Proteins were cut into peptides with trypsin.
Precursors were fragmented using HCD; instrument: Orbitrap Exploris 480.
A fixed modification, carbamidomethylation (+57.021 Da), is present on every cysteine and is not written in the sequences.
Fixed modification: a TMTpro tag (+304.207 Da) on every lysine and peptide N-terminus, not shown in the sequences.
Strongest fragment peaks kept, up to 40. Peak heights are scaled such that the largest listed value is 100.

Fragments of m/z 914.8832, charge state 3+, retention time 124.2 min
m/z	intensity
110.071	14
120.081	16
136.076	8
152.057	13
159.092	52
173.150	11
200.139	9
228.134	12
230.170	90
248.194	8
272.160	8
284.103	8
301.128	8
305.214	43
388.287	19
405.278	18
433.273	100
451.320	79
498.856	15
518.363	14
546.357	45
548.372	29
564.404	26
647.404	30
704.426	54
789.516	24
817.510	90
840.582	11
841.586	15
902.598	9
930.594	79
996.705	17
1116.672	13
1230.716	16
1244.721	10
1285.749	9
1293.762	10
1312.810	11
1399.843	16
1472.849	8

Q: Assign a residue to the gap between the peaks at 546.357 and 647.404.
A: The residue mass of threonine (T) is 101.048, which matches the gap of 101.047.

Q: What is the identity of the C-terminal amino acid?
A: Residue: lysine (K).

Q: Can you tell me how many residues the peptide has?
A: Length: 16 residues.

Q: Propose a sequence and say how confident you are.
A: QITGLLWNLSSNDKLK (very high)

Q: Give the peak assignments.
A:
433.273,b1
817.510,b5
930.594,b6
451.320,y1
704.426,b4
159.092,imm W
546.357,b2
305.214,tag ion
647.404,b3
564.404,y2
789.516,a5
405.278,a1
996.705,y3
1230.716,b8
1399.843,y7
498.856,y3++
518.363,a2
1116.672,b7
228.134,int(NL)
1312.810,y6
902.598,a6
200.139,int(NL-CO)
301.128,int(WN)
272.160,int(ITG)